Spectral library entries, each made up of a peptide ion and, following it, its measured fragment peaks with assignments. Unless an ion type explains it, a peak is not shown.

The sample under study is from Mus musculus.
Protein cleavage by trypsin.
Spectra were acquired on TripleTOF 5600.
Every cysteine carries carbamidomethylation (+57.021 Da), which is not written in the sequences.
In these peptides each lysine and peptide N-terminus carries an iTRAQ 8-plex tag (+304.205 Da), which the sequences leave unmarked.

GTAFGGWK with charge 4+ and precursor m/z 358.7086
159.091	100	imm(W)
262.119	4	int. FGG
305.212	11	intact tag
362.233	50	b1
435.284	8	a2
445.270	54	b2-H2O
451.316	52	y1
463.277	19	b2
506.327	10	a3
516.307	16	b3-H2O
534.315	22	b3
620.369	4	y2-NH3
637.399	4	y2
694.413	4	y3
751.441	6	y4
Reliability: near certain

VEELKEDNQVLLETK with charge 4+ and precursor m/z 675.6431
102.054	19	imm(E)
305.210	54	intact tag
404.275	67	b1
451.313	100	y1
533.317	42	b2
552.363	63	y2
662.369	64	b3
663.396	33	y3-H2O
681.406	68	y3
775.437	32	b4
783.428	22	b8(2+)
794.489	48	y4
847.454	53	b9(2+)
907.569	16	y5
1207.745	47	b5
1336.796	21	b6
1792.977	41	b10
Reliability: near certain

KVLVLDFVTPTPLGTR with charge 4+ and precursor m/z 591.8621
158.092	15	y1-NH3
175.121	50	y1
272.168	15	y5(2+)
305.211	46	intact tag
333.191	35	y3
418.793	44	b2(2+)
446.270	66	y4
475.332	72	b3(2+)
543.321	83	y5
638.925	60	b6(2+)
644.385	22	y6
737.507	39	b1
741.424	100	y7
808.583	18	a2
824.473	16	y8-H2O
842.477	28	y8
921.669	20	a3
1423.907	24	b7
Reliability: near certain